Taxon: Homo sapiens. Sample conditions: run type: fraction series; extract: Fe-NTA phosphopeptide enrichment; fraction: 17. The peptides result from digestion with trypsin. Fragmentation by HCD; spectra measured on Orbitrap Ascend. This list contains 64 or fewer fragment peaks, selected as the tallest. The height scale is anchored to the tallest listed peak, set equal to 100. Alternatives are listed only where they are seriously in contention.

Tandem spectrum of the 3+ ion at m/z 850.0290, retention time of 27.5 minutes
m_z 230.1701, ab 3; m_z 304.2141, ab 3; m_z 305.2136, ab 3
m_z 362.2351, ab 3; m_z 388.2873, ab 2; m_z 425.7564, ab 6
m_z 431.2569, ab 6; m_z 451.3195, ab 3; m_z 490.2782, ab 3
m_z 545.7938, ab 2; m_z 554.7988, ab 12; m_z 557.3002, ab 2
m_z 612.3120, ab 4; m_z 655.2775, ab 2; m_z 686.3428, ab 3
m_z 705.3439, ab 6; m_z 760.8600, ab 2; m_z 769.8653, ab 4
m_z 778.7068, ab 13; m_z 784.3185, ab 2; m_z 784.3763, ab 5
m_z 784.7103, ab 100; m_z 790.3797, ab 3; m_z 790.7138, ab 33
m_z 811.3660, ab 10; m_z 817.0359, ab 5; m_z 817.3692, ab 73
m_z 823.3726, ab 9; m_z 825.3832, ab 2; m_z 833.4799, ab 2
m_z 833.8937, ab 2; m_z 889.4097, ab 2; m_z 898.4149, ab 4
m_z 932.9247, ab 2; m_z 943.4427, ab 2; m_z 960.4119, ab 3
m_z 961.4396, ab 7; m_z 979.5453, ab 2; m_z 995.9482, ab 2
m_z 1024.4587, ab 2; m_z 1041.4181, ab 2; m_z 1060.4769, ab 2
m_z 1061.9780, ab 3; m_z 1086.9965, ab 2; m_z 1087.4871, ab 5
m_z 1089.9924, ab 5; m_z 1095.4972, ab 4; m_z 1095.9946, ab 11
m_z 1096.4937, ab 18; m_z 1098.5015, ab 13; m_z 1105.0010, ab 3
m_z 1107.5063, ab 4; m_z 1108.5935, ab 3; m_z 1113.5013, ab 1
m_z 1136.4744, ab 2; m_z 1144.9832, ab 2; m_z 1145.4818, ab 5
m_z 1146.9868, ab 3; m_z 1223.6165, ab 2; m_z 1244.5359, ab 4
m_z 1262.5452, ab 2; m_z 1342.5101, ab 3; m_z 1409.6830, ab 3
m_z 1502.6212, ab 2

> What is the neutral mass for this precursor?
2547.065 Da, calculated as (m/z − 1.00728) × 3.

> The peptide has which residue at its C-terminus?
Lysine, symbol K.

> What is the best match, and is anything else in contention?
(+304.21)-GS(+79.97)GS(+79.97)EQEGEDEEGGERK(+304.21)
Estimated confidence: 99%

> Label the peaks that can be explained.
| m/z | ion |
|---|---|
| 451.32 | y1 +K(+304.21) |
| 304.21 | y2++ +R |
| 425.76 | y5++ +GGE |
| 979.55 | y6 +E |
| 490.28 | y6++ |
| 1108.59 | y7 +E |
| 554.80 | y7++ |
| 1223.62 | y8 +D |
| 612.31 | y8++ |
| 1409.68 | y10 +GE |
| 705.34 | y10++ |
| 769.87 | y11++ +E |
| 833.89 | y12++ +Q |
| 898.41 | y13++ +E |
| 362.24 | b1 +(+304.21)-G |
| 833.48 | y5-NH3 |
| 545.79 | y7-H2O++ |
| 760.86 | y11-H2O++ |
| 825.38 | y12-NH3++ |
| 889.41 | y13-H2O++ |
| 932.92 | y14-H3PO4++ |
| 961.44 | y15-H3PO4++ |
| 431.26 | b2-H3PO4 |
| 655.28 | b4-H3PO4 |
| 784.32 | b5-H3PO4 |
| 1041.42 | b7-H3PO4 |
| 1342.51 | b10-H3PO4 |
| 817.37 | precursor-H3PO4+++ |
| 305.21 | intact tag |

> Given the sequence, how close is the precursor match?
That is an error of -0.3 ppm, since the calculated m/z is 850.0293.

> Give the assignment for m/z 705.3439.
You are looking at y10++ at m/z 705.3439, which corresponds to the last 10 residues (GEDEEGGERK), charge 2+.

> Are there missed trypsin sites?
1: after R16.